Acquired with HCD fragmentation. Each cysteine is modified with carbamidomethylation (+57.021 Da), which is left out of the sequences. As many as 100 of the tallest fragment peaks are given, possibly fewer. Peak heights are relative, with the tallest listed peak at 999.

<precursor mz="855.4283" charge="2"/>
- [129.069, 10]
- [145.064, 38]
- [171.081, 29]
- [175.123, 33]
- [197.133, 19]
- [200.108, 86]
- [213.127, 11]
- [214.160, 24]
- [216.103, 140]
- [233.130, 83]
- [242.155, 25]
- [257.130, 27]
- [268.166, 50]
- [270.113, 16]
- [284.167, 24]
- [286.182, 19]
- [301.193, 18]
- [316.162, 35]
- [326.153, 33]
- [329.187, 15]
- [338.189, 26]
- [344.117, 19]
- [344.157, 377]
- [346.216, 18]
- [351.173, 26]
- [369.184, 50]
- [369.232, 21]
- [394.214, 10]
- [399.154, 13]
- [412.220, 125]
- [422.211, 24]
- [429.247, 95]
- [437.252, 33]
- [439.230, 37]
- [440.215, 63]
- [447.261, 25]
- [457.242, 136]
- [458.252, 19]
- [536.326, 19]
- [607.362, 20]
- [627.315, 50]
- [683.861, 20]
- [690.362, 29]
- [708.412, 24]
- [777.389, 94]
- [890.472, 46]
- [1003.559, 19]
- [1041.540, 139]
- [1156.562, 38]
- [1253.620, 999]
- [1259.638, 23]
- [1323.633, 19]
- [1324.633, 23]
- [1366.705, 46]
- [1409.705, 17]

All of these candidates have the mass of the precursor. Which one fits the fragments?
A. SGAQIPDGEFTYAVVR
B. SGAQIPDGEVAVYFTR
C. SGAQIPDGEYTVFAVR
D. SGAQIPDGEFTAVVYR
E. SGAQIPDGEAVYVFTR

D, namely SGAQIPDGEFTAVVYR. Series b and y, matched ions: 10 for A, 8 for B, 8 for C, 12 for D and 8 for E.

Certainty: very likely
Peak assignments:
- 437.252: y3
- 536.326: y4
- 607.362: y5
- 708.412: y6
- 1041.540: y9
- 1156.562: y10
- 1253.620: y11
- 627.315: y11²⁺
- 1366.705: y12
- 683.861: y12²⁺
- 344.157: b4
- 457.242: b5
- 439.230: b5-H2O
- 440.215: b5-NH3
- 316.162: a4
- 429.247: a5
- 399.154: int PDGE